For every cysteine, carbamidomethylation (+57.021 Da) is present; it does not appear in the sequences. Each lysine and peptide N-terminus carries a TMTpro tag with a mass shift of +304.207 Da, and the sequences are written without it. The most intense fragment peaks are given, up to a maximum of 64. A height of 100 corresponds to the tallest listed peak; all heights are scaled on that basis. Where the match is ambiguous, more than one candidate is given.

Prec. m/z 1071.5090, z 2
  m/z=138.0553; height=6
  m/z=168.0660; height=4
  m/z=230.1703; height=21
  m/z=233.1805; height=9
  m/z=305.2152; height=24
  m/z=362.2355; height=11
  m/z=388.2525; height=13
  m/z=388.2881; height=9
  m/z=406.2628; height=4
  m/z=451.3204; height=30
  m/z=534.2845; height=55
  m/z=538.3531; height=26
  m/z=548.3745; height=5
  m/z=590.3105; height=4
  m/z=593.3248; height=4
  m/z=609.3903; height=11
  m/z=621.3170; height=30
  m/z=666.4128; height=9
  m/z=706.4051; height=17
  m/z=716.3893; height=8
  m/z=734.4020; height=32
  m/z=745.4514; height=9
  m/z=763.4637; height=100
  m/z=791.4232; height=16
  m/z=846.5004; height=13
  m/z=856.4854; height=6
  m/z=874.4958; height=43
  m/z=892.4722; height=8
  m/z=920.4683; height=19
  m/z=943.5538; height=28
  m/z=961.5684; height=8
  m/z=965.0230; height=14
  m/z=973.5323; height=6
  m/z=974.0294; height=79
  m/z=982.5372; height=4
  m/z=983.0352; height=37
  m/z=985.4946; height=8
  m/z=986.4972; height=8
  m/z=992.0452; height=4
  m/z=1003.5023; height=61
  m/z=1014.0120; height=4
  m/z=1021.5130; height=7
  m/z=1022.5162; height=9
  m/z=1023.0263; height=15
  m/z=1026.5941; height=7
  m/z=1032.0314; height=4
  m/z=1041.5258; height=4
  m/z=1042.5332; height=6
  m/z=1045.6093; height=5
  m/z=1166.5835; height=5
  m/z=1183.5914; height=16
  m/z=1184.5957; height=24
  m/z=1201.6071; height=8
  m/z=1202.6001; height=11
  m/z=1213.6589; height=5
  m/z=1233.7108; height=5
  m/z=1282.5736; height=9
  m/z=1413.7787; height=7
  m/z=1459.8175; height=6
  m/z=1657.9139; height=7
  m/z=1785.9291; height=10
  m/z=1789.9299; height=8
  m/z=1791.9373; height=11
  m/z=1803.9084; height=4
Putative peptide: GGDSIGET[Phospho]PT[Phospho]PGASK
Confidence: near certain
Mods: phosphorylation on T8 and phosphorylation on T10
Elemental formula: C72[13C]14H144N18[15N]4O36P2
Calculated monoisotopic mass: 2140.9940 Da
Matched intensity: 54%
Backbone bonds with an ion: 12 of 14
Protein: Splicing factor 3B subunit 1 (SF3B1, O75533)
Position in protein: 319-333
Stretches of unproven order: G2-D3, P9-T10
Peaks accounted for: y1 at 451.3204, y2 at 538.3531, y3 at 609.3903, y4 at 666.4128, y5 at 763.4637, y7 at 1041.5258, b1 at 362.2355, b3 at 534.2845, b4 at 621.3170, b5 at 734.4020, b6 at 791.4232, b7 at 920.4683, y5-H2O at 745.4514, y6-H3PO4 at 846.5004, y7-H3PO4 at 943.5538, b5-H2O at 716.3893, b8-H3PO4 at 1003.5023, a4 at 593.3248, a5 at 706.4051, a7 at 892.4722, p-H3PO4^2 at 1022.5162, tag ion at 305.2152, p-H3PO4^2 isotope at 1023.0263

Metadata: Taxon: Homo sapiens. Experimental condition: strain: HEC-50B; material: cells; time: 12 days culture; extract: phosphopeptides (Fe-NTA enrichment); mixed conditions: wild type and MAPK14 knockout, 2D monolayer and 3D spheroid; fraction: 4. The peptides result from digestion with trypsin. Spectra were acquired by HCD fragmentation; the instrument was Orbitrap Exploris 480.